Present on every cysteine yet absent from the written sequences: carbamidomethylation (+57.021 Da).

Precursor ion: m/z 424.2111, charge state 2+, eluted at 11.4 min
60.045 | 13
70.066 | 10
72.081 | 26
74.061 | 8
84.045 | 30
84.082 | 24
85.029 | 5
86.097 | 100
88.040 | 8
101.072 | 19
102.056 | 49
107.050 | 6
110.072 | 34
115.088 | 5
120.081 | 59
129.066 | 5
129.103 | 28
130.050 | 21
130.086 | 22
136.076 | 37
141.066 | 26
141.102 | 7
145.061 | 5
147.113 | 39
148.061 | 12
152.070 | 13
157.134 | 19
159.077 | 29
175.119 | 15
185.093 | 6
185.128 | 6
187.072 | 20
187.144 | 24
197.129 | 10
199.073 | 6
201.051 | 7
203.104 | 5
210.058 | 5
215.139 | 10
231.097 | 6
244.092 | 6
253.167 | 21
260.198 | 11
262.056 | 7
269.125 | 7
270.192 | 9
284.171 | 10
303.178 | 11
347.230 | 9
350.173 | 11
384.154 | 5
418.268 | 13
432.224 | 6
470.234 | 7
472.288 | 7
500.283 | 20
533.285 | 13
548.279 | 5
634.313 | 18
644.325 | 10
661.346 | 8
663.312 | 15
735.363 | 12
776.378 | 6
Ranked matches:
1. ADQDASIK | 99%
Matched intensity: 38%
Bonds covered: 6 of 7
Protein: DNA topoisomerase 2 top-2 (top-2, Q23670)
Location: 1235-1242
Taxon: Caenorhabditis elegans
Precursor neutral mass: 846.408 Da
Interpreted peaks:
60.045 | 13 <immonium S>
70.066 | 10 <?>
72.081 | 26 <?>
74.061 | 8 <?>
84.045 | 30 <immonium Q-NH3>
84.082 | 24 <immonium K-NH3>
85.029 | 5 <?>
86.097 | 100 <immonium L/I>
88.040 | 8 <immonium D>
101.072 | 19 <immonium Q>
102.056 | 49 <?>
107.050 | 6 <?>
110.072 | 34 <?>
115.088 | 5 <?>
120.081 | 59 <?>
129.066 | 5 <?>
129.103 | 28 <y(1)-H2O>
130.050 | 21 <?>
130.086 | 22 <y(1)-NH3>
136.076 | 37 <?>
141.066 | 26 <?>
141.102 | 7 <?>
145.061 | 5 <?>
147.113 | 39 <y(1)>
148.061 | 12 <?>
152.070 | 13 <?>
157.134 | 19 <?>
159.077 | 29 <a(2)>
175.119 | 15 <?>
185.093 | 6 <?>
185.128 | 6 <?>
187.072 | 20 <b(2)>
187.144 | 24 <?>
197.129 | 10 <?>
199.073 | 6 <?>
201.051 | 7 <?>
203.104 | 5 <?>
210.058 | 5 <?>
215.139 | 10 <?>
231.097 | 6 <?>
244.092 | 6 <?>
253.167 | 21 <?>
260.198 | 11 <y(2)>
262.056 | 7 <?>
269.125 | 7 <?>
270.192 | 9 <?>
284.171 | 10 <?>
303.178 | 11 <?>
347.230 | 9 <y(3)>
350.173 | 11 <?>
384.154 | 5 <?>
418.268 | 13 <y(4)>
432.224 | 6 <?>
470.234 | 7 <?>
472.288 | 7 <?>
500.283 | 20 <?>
533.285 | 13 <?>
548.279 | 5 <?>
634.313 | 18 <?>
644.325 | 10 <y(6)-NH3>
661.346 | 8 <y(6)>
663.312 | 15 <?>
735.363 | 12 <?>
776.378 | 6 <y(7)>

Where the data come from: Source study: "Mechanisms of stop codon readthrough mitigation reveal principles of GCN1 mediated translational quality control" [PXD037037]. Species in the dataset: Caenorhabditis elegans and Homo sapiens. Protease used: trypsin. The peptide ions were fragmented by HCD; the mass spectrometer was Q Exactive HF.